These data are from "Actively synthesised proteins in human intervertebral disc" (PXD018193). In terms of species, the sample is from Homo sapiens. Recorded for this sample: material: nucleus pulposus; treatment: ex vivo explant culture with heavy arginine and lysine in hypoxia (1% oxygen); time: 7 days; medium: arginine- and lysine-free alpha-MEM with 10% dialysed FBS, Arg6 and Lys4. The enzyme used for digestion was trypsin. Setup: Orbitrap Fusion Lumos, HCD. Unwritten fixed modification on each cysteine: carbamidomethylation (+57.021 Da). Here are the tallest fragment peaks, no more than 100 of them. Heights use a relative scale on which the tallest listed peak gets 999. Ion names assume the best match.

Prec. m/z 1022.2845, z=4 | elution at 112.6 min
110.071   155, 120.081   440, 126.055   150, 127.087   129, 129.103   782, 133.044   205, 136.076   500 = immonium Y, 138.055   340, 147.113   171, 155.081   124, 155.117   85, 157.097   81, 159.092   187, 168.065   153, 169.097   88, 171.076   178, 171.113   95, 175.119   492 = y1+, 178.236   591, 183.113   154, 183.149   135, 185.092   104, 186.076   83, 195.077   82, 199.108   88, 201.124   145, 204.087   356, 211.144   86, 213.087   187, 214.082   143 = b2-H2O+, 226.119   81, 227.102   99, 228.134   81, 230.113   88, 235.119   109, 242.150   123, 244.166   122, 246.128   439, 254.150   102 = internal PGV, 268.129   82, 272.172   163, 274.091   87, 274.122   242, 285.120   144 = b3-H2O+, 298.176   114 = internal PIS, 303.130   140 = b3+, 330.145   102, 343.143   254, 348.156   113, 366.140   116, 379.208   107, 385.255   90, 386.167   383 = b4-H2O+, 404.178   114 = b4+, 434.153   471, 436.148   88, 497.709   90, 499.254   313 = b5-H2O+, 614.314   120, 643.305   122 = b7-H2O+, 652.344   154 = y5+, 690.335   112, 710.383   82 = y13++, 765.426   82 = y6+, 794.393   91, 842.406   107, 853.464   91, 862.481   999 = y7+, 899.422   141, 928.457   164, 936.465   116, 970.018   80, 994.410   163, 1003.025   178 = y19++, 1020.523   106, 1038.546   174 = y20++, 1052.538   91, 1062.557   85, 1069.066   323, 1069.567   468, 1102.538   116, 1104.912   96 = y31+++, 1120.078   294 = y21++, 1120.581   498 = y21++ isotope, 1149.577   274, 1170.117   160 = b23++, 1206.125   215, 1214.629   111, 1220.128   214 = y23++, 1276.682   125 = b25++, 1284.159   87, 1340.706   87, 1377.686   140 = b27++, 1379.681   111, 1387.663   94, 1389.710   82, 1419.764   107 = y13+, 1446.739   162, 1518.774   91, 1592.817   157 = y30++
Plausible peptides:
#1 [+43.0058]-STATISGLKPGVDYTITVYAVTGRGDSPASSKPISINYR	weak
Observed mass: 4085.109 Da